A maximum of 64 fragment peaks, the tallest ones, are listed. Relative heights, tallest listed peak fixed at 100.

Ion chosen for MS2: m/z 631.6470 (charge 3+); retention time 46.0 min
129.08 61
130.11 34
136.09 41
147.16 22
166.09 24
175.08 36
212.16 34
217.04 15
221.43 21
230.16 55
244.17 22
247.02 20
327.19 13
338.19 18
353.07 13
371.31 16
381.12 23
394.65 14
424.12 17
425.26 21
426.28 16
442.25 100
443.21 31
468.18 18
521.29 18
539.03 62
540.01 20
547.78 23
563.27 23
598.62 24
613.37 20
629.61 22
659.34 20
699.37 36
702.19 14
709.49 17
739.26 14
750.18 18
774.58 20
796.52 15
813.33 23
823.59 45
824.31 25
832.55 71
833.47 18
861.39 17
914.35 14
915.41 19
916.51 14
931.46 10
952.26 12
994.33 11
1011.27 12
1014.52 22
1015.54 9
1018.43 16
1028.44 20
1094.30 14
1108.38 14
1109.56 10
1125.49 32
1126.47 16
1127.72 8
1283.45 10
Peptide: TQPPWSAPNTNEQPGLR
P(correct): 0.99
Next best: none in contention
Chemical formula: C82H125N25O27
Calculated mass: 1891.9177 Da
Precursor mass error: +0.8 ppm
Bonds covered: 8 of 16
Neutral mass: 1891.919 Da
Stretches of unproven order: T1-Q2, P3-A7, E12-Q13, P14-L16
Marked peaks:
- 175.08: y1 +R
- 442.25: y4 +PGL
- 699.37: y6 +EQ
- 813.33: y7 +N
- 914.35: y8 +T
- 1028.44: y9 +N
- 1125.49: y10 +P
- 563.27: y10²⁺
- 832.55: y15²⁺
- 230.16: b2 +TQ
- 425.26: y4-NH3
- 823.59: y15-H2O²⁺
- 212.16: b2-H2O
- 327.19: b3 or y3-H2O
- 443.21: y4 M+1
- 1126.47: y10 M+1

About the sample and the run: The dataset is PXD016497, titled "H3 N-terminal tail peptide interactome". In terms of species, the sample is from Xenopus laevis. Sample details: material: egg extract; extract: biotinylated H3.3 N-terminal tail peptide pull-down, streptavidin beads. Digest: trypsin. Instrument: Orbitrap Fusion, HCD. The fragment scans are low resolution (about ±0.5 m/z).